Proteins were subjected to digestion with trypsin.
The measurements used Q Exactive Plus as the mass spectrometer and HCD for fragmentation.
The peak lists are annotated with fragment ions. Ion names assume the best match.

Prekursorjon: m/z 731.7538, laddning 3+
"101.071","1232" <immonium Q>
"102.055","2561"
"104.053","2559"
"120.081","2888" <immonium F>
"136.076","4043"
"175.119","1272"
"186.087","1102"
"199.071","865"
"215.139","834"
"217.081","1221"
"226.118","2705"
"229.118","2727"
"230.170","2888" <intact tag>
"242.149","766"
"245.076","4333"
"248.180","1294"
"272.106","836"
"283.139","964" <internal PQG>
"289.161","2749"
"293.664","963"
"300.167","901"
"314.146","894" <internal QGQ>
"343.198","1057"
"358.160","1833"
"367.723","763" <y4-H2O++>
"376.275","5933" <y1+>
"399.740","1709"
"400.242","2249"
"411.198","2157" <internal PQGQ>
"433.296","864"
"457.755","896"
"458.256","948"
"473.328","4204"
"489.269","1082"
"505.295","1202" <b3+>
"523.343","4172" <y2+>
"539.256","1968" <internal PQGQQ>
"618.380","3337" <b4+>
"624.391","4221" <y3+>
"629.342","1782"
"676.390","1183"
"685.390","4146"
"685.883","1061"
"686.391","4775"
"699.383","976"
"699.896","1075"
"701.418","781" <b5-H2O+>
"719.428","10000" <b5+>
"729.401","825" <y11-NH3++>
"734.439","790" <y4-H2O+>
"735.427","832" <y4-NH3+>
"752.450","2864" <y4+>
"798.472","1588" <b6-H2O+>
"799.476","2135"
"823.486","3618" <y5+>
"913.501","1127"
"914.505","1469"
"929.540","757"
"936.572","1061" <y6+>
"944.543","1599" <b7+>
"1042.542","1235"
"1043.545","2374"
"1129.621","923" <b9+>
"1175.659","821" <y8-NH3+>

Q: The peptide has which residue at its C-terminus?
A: K (lysine).

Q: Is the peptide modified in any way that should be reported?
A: Yes, as follows: a TMT 6/10/11-plex tag on the N-terminus and a TMT 6/10/11-plex tag on K16.

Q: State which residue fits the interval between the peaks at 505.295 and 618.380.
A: Peak-to-peak difference 113.085; matches leucine or isoleucine (L/I), residue mass 113.084.

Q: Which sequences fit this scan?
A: (tmt)-GFALTPQGQQLAQTFK(tmt)
Assignment confidence: 99%
Other contenders: none

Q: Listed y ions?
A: y1, y2, y3, y4, y5 and y6.

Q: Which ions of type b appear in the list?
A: b3, b4, b5, b7 and b9.

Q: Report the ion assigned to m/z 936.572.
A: The ion y6+ accounts for m/z 936.572: the last 6 residues (LAQTFK), charge 1+.

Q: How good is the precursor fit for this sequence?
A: Calculated m/z 731.7526 implies an error of +1.7 ppm.